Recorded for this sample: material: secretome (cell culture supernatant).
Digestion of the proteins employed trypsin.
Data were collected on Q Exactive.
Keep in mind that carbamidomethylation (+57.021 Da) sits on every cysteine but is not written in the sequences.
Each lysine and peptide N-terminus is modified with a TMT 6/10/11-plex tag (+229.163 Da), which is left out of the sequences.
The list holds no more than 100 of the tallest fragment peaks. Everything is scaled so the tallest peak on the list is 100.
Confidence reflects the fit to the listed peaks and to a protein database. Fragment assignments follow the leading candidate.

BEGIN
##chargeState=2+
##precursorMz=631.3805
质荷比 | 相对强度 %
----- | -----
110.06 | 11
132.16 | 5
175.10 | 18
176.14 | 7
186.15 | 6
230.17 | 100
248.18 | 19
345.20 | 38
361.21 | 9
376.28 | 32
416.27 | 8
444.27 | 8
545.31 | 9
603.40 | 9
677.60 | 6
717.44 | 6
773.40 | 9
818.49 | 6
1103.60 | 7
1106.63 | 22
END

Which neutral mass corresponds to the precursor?
The expression (m/z − 1.00728) × 2 evaluates to 1260.746 Da.

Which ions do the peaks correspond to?
376.28: y(1), 603.40: y(4), 717.44: y(5), 818.49: y(6), 345.20: b(1), 444.27: b(2), 545.31: b(3), 773.40: b(6), 416.27: a(2), 230.17: cleaved tag

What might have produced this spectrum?
* DVTNGGIK (very strong)

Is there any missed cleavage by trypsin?
Zero.

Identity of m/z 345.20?
m/z 345.20 is assigned as b(1), that is, the first residue (D), charge 1+.